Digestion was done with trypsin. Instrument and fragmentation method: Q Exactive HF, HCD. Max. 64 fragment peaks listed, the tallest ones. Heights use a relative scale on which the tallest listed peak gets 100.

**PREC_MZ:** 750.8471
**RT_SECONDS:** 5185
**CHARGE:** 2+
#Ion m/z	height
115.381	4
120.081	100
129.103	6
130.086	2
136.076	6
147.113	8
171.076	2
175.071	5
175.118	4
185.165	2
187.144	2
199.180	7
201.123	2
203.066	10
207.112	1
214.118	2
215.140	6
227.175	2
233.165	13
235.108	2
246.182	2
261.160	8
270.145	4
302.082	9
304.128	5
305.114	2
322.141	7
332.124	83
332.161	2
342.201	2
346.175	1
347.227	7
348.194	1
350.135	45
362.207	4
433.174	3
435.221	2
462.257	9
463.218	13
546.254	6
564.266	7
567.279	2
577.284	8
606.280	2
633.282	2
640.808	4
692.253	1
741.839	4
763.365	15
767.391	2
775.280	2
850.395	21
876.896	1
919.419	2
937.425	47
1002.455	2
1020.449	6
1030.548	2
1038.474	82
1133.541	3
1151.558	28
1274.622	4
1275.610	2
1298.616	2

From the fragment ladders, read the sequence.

The uncharged mass of the precursor at m/z 750.8471 (2+) is 1499.680 Da.

Here is the y series, read from the C-terminus and starting from water plus a proton (19.018):
y1 147.113: +128.095 = K
y2 246.182: +99.069 = V
y3 347.227: +101.045 = T
y4 462.257: +115.030 = D
y5 577.284: +115.027 = D
y6 763.365: +186.081 = W
y7 850.395: +87.030 = S
y8 937.425: +87.030 = S
y9 1038.474: +101.049 = T
y10 1151.558: +113.084 = L/I
y11 1298.616: +147.058 = F
What remains between the final y ion and the whole peptide (MH+)? 202.07 = maybe A + M, or D + S; order not shown

The b ions, taken from the N-terminus, build up from a proton (1.007):
b2 203.066: +202.059 = maybe A + M, or D + S; order not shown
b3 350.135: +147.069 = F
b4 463.218: +113.083 = L/I
b5 564.266: +101.048 = T

Reading, N- to C-terminus: (202.059 Da)FLTSSWDDTVK (unresolved stretches are given as masses). Mass does not tell L from I, so L stands for either.

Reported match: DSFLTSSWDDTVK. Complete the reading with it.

The gap of 202.059 is DS, calculated 202.059.
Calculated mass 1499.678 Da; observed 1499.680 Da.

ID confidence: firm, 99%
Peak labels: immonium F 120.08, y1-H2O 129.10, y1-NH3 130.09, y1 147.11, a2 175.07, int. LT-CO 187.14, int. TV 201.12, b2 203.07, int. SF-CO 207.11, int. LT 215.14, int. FL-CO 233.17, int. SF 235.11, y2 246.18, int. FL 261.16, a3 322.14, b3-H2O 332.12, y3 347.23, int. SFL 348.19, b3 350.14, int. FLT 362.21, a4 435.22, y4 462.26, b4 463.22, b5-H2O 546.25, b5 564.27, y10-H2O++ 567.28, y5 577.28, b6-H2O 633.28, y11-H2O++ 640.81, precursor-H2O++ 741.84, y6 763.37, y7 850.40, y8-H2O 919.42, y8 937.43, y9 1038.47, y10-H2O 1133.54, y10 1151.56, y11 1298.62